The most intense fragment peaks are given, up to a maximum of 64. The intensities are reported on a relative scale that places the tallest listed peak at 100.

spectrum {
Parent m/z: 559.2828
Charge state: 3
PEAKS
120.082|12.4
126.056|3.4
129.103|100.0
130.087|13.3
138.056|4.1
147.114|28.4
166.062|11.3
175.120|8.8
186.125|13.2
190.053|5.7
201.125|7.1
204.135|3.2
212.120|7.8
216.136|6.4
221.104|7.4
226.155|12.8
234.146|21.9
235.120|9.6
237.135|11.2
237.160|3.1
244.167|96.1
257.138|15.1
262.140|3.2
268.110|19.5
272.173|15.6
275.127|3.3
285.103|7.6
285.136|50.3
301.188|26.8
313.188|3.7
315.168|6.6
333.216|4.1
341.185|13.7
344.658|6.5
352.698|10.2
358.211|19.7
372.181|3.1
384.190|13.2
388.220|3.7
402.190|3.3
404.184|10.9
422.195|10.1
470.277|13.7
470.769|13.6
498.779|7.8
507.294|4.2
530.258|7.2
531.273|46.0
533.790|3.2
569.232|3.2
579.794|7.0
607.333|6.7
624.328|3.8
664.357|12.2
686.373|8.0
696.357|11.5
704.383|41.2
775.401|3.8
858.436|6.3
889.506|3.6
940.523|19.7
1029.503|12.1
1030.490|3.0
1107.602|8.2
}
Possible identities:
1. FHHM[+15.9949]FAGKPHHVSK (prob. 99%)
Modified residues: oxidation on M4 | Formula: C77H110N24O17S | Calculated mass: 1674.8201 Da | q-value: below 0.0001 | Stretches of unproven order: F1-H2, F5-A6, G7-K8
Marked peaks: 120.082 = imm F, 129.103 = y1-H2O, 130.087 = y1-NH3, 147.114 = y1, 216.136 = y2-H2O, 234.146 = y2, 257.138 = a2, 285.136 = b2, 333.216 = y3, 352.698 = y6 2+, 372.181 = PHH internal, 404.184 = b3-H2O, 422.195 = b3, 470.277 = y4, 569.232 = b4, 607.333 = y5, 664.357 = y12-CH4SO 2+, 686.373 = y6-H2O, 696.357 = y12 2+, 704.383 = y6, 889.506 = y8, 1107.602 = y10

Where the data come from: In terms of species, the sample is from Arabidopsis thaliana. The sample: strain: Col-0; genotype: wild type; material: seedlings (cotyledons); treatment: lincomycin; time: 6 days after sowing; extract: soluble protein fraction. Protein digestion was performed with trypsin. The measurements were made on Q Exactive.